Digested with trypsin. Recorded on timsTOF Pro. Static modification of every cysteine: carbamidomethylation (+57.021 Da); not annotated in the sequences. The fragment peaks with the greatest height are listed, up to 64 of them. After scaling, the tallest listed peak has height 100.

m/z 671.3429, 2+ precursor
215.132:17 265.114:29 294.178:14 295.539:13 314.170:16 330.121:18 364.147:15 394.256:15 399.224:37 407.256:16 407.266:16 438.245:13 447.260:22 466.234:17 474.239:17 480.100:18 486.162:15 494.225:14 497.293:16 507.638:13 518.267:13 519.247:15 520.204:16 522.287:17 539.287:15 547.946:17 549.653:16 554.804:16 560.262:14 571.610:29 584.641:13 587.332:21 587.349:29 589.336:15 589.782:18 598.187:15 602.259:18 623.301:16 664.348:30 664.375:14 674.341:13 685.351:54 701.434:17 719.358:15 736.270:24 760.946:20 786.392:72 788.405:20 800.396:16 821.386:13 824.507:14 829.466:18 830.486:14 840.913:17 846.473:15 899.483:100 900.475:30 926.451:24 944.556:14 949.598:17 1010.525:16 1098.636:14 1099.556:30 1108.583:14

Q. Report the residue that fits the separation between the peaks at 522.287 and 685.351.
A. Observed 163.064, residue mass 163.063, matched to tyrosine (Y).

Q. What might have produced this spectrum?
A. ELAEITYDIFK - secure

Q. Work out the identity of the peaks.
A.
  294.178 y2
  407.266 y3
  522.287 y4
  685.351 y5
  786.392 y6
  899.483 y7
  1099.556 y9
  314.170 b3
  1010.525 y8-H2O

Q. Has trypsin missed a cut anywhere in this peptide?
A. Missed cleavages: none.

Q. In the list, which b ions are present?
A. b3.

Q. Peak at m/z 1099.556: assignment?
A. m/z 1099.556: y9, the last 9 residues (AEITYDIFK), charge 1+.

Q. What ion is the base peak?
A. The annotation at m/z 899.483 is y7, which stands for the last 7 residues (ITYDIFK), charge 1+.